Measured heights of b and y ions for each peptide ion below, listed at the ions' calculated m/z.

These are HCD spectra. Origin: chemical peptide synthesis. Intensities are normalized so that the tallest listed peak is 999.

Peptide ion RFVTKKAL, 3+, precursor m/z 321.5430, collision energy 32
132.102	120	y1
203.139	30	y2
280.692	20	y5(2+)
304.177	999	b2
331.234	250	y3
380.745	60	b6(2+)
403.245	280	b3
416.264	60	b7(2+)
459.329	110	y4
504.293	130	b4
560.377	30	y5
632.388	280	b5

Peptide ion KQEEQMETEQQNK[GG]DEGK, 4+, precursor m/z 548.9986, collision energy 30
147.113	90	y1
204.134	390	y2
257.161	100	b2
322.156	160	b5(2+)
333.177	250	y3
345.674	40	y5(2+)
386.203	160	b3
402.696	50	y6(2+)
448.204	420	y4
466.725	40	y7(2+)
502.721	20	b8(2+)
515.246	390	b4
517.563	30	y12(3+)
530.755	230	y8(2+)
595.276	150	y9(2+)
643.305	999	b5
645.800	909	y10(2+)
690.342	200	y5
710.321	440	y11(2+)
774.345	340	b6
775.841	300	y12(2+)
804.385	410	y6
903.388	50	b7
904.392	20	y14(2+)
932.443	260	y7
1004.435	20	b8
1060.502	160	y8
1189.544	40	y9
1290.592	20	y10

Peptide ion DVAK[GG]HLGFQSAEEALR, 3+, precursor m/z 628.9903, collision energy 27
175.119	70	y1
215.103	320	b2
288.203	60	y2
359.240	120	y3
452.230	70	y8(2+)
488.283	180	y4
491.759	50	b8(2+)
528.278	70	b4
555.788	120	b9(2+)
599.304	110	b10(2+)
617.325	519	y5
634.823	50	b11(2+)
665.337	100	b5
679.347	190	y12(2+)
688.362	420	y6
699.344	80	b12(2+)
775.394	969	y7
778.421	80	b6
800.416	240	y13(2+)
835.442	110	b7
835.934	999	y14(2+)
903.453	180	y8
982.510	160	b8
1050.521	60	y9
1107.543	180	y10
1110.569	60	b9
1220.627	70	y11